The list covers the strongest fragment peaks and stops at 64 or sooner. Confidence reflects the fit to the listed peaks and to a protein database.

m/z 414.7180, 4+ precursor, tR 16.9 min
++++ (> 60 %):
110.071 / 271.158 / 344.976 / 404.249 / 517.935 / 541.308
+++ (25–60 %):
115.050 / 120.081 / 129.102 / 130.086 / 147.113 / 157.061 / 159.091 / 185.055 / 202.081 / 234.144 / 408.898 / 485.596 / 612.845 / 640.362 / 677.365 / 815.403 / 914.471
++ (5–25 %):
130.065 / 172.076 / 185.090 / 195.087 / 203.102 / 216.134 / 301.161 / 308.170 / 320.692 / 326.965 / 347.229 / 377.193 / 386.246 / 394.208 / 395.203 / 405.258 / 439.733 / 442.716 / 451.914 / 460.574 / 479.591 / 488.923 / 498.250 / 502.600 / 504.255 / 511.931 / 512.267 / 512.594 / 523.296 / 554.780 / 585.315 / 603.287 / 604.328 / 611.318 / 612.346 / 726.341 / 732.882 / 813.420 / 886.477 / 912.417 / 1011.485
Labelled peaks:
- H immonium, 110.07
- y4, 404.25
- y5, 541.31
- y5(2+), 271.16
- y2, 234.14
- y1-H2O, 129.10
- y12(3+), 485.60
- W immonium, 159.09
- b2, 202.08
- y10(2+), 612.85
- y11(2+), 677.37
- y1, 147.11
- y1-NH3, 130.09
- y10(3+), 408.90
- b2-NH3, 185.06
- int. HG, 195.09
- y2-H2O, 216.13
- y11(3+), 451.91
- int. HGL, 308.17
- y5-H2O, 523.30
- y6(2+), 320.69
- y3, 347.23
- int. HGLS, 395.20
- int. ERLW, 585.32
- y10-NH3(2+), 604.33
Best hit: SNTEERLWVHGLSK
Chance of being right: 0.99
Mods: none
Intensity explained: 54%
Bonds covered: 9 of 13
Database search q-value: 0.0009
Observed mass: 1654.843 Da

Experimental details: The sample was prepared from Homo sapiens. Hypotonic sperm lysis, reduction/alkylation, HCl acid extraction and TCA precipitation of protamines; SDS-PAGE protamine 1/2 bands digested with trypsin, chymotrypsin or elastase; nanoLC C18 30 min gradient, Orbitrap Fusion Lumos data-dependent MS/MS. Recorded for this sample: material: sperm; extract: acid-extracted protamines, gel bands of protamine 1 and 2. Digestion: trypsin. Source instrument: Orbitrap Fusion Lumos.